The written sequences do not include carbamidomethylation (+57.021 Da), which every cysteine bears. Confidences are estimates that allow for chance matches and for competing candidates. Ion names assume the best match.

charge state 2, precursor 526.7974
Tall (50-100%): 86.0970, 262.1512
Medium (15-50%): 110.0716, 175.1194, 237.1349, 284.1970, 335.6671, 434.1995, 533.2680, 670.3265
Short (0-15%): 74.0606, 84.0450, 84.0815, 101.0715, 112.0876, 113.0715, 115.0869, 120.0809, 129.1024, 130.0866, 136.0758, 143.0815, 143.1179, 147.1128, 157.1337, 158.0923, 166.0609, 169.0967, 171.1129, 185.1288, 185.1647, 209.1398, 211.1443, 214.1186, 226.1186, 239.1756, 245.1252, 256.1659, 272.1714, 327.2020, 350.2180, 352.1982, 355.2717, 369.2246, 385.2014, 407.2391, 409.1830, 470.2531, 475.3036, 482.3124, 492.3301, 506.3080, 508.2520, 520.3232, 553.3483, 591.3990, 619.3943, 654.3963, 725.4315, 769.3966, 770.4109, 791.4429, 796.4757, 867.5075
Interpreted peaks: y1 at 175.1194 | y2 at 262.1512 | y4 at 434.1995 | y5 at 533.2680 | y6 at 670.3265 | y6(2+) at 335.6671 | y7 at 769.3966 | y7(2+) at 385.2014 | y9(2+) at 470.2531 | b2 at 171.1129 | b3 at 284.1970 | b5 at 520.3232 | b6 at 619.3943 | b8 at 791.4429 | y1-NH3 at 158.0923 | y2-NH3 at 245.1252 | a2 at 143.1179 | a5 at 492.3301 | a6 at 591.3990 | internal-VH-CO at 209.1398 | internal-VH at 237.1349 | internal-LVH at 350.2180 | internal-GLVH at 407.2391 | internal-HVGD at 409.1830 | imm(L/I) at 86.0970 | imm(H) at 110.0716 | imm(R-NH3) at 112.0876
Putative peptide: LGLVHVGDSR
Reliability: 99%
Other candidates: -
Formula: C45H77N15O14; Theoretical neutral mass: 1051.5774 Da; Backbone bonds with an ion: 8 of 9; Precursor neutral mass: 1051.580 Da; Residues whose order the peaks leave open: G7-D8

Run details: Sample organism: Streptomyces peucetius subsp. caesius. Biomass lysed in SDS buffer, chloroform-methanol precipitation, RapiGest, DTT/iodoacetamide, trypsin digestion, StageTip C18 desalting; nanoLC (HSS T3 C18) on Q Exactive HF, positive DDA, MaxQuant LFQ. Protease: trypsin. MS instrument: Q Exactive HF | fragmentation: HCD.